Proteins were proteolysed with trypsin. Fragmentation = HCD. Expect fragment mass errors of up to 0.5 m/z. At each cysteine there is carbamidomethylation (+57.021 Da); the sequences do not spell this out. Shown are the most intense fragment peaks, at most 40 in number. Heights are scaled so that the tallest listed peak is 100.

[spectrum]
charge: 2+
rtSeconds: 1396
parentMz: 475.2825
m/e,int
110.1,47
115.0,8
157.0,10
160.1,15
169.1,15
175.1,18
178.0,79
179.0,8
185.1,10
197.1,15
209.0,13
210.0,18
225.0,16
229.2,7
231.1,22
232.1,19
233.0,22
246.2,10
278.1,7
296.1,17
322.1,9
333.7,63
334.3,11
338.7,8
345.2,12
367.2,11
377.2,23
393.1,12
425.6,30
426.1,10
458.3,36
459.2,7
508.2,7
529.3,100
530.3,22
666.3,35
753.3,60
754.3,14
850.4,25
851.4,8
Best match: VPSHAIVAR (near certain)
Modified residues: none | Mass error: -0.1 ppm | Bonds covered: 8 of 8 | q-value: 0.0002 | Measured neutral mass: 948.550 Da | Stretches of unproven order: none
Matched peaks:
529.3: y5
333.7: y6²⁺
753.3: y7
110.1: Imm-H
458.3: y4
666.3: y6
425.6: y8²⁺
850.4: y8
377.2: y7²⁺
530.3: y5 M+1
175.1: y1
197.1: b2
169.1: a2
754.3: y7 M+1
345.2: y3
157.0: y1-H2O
246.2: y2
851.4: y8 M+1
229.2: y2-NH3
459.2: y4 M+1